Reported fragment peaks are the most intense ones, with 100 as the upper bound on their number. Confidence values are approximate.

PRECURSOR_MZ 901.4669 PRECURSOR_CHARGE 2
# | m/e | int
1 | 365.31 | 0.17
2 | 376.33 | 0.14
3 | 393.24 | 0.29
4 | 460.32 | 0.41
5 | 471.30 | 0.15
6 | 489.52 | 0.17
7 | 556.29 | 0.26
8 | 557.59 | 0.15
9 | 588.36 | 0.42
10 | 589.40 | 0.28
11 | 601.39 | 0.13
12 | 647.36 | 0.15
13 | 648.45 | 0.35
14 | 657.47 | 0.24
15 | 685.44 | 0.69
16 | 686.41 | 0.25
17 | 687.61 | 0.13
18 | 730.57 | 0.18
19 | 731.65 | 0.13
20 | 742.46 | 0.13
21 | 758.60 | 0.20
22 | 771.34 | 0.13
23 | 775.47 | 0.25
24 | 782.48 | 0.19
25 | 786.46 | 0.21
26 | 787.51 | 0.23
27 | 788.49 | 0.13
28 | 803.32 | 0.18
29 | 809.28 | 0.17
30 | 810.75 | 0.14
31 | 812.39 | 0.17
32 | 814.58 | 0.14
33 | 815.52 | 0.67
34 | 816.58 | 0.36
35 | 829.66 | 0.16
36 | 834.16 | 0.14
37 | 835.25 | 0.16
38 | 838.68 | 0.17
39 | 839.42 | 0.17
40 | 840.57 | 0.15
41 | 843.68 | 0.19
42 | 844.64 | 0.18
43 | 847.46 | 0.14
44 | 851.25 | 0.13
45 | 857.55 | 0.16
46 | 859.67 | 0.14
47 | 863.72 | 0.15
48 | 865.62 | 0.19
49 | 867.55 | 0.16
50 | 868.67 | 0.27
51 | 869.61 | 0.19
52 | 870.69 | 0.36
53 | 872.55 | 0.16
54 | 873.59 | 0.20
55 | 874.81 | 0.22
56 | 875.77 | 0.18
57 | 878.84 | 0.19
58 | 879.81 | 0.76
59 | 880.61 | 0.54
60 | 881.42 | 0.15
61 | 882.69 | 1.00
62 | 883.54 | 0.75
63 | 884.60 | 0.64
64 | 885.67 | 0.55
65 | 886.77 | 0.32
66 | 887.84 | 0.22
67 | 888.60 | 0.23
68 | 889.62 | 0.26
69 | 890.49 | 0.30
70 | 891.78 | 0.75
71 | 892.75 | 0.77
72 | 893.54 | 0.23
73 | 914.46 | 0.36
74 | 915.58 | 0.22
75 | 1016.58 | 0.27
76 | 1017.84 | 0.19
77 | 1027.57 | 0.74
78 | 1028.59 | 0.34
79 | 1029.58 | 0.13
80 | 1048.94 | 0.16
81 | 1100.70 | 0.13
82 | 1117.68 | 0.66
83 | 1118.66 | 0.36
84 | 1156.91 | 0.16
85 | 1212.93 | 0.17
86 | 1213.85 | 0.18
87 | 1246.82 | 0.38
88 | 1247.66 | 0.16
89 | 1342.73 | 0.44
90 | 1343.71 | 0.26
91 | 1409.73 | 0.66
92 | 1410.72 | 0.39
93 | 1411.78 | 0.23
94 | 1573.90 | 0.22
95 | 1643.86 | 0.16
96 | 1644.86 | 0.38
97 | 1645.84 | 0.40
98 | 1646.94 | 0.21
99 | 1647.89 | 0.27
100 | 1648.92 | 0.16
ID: (tmt)-YYETQLWELATR
Probability correct: 0.99
Modified residues: a TMT 6/10/11-plex tag on the N-terminus
Chemical formula: C81[13C]4H125N18[15N]O24
Calculated monoisotopic mass: 1800.9249 Da
Mass error: -3.2 ppm
Explained intensity: 33%
Backbone bonds with an ion: 8 of 11
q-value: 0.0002
Fragment assignments: 365.31 [a1]; 393.24 [b1]; 460.32 [y4]; 556.29 [b2]; 589.40 [y5]; 657.47 [a3]; 685.44 [b3]; 686.41 [b3 13C]; 775.47 [y6]; 786.46 [b4]; 888.60 [y7]; 892.75 [p-18^2+]; 914.46 [b5]; 915.58 [b5 13C]; 1016.58 [y8]; 1027.57 [b6]; 1028.59 [b6 13C]; 1117.68 [y9]; 1118.66 [y9 13C]; 1246.82 [y10]; 1247.66 [y10 13C]; 1342.73 [b8]; 1343.71 [b8 13C]; 1409.73 [y11]; 1410.72 [y11 13C]

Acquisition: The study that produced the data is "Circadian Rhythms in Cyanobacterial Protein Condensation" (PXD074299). The sample under study is from Synechococcus elongatus PCC 7942 = FACHB-805. The peptides come from proteins digested with trypsin. MS instrument: Orbitrap Fusion Lumos | fragmentation: CID. Fragments were measured at unit resolution, so match them within 0.5 m/z.